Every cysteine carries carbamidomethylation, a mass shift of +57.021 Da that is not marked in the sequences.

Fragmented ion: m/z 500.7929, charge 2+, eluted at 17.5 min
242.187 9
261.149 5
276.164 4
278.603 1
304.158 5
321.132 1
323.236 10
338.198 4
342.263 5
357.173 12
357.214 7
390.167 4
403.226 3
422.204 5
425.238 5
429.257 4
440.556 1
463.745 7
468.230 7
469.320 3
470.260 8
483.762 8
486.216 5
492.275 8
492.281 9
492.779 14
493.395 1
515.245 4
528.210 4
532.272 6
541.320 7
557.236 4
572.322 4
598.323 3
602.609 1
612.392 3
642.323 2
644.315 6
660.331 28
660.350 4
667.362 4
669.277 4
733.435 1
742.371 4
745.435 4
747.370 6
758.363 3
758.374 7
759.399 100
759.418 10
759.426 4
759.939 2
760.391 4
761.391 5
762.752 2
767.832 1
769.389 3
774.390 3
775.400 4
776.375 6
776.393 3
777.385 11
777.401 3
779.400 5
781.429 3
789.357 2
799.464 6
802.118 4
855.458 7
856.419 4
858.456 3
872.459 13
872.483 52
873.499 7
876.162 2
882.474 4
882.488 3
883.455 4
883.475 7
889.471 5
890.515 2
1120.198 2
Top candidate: KIVQEVER [very high]
PTMs: none | Mass error: -0.0 ppm | Backbone bonds with an ion: 6 of 7 | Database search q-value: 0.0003 | Protein's organism: Candidatus Lokiarchaeum | Observed mass: 999.571 Da
Peaks accounted for:
242.187  b2
304.158  y2
403.226  y3
469.320  b4
470.260  internal IVQE
486.216  internal QEVE
492.281  prec-NH3++
515.245  y4-NH3
532.272  y4
642.323  y5-H2O
660.331  y5
742.371  y6-NH3
759.399  y6
855.458  y7-NH3
872.483  y7

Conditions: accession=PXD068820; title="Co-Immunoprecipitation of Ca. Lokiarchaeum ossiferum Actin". Source species: Candidatus Lokiarchaeum ossiferum. Recorded for this sample: material: formaldehyde-crosslinked cell lysate; treatment: anti-Lokiactin antibody pull-down; extract: immunoprecipitation, on-bead digest. Proteolysis was carried out with trypsin. The mass spectrometer was timsTOF HT.